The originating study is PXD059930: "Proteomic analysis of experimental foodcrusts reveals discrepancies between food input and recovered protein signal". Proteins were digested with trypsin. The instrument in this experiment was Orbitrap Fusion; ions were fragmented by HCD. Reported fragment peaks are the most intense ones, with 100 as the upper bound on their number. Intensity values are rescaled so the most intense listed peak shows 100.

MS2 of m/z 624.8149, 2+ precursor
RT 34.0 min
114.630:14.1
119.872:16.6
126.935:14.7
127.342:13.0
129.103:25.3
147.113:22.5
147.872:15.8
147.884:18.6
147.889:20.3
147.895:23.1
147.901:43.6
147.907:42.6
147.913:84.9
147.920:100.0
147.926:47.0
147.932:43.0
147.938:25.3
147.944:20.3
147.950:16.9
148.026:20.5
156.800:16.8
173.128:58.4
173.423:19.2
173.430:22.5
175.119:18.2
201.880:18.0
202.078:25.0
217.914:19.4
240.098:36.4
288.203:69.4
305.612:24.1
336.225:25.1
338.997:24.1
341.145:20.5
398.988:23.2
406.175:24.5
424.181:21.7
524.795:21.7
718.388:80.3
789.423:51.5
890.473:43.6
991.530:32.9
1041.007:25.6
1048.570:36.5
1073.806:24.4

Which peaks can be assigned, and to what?
y1 175.119
b2-18 240.098
y2 288.203
b3-18 341.145
y6 718.388
y7 789.423
y8 890.473

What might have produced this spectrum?
EQTTAPAFDLR
Est. probability: 99%

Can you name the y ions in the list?
y1, y2, y6, y7 and y8.

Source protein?
Titin isoform X1 (ttn.2, A0A1S3PNJ9, Salmo salar), residues 19504 to 19514.

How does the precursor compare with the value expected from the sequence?
The calculated m/z is 624.8146, so the error is +0.5 ppm.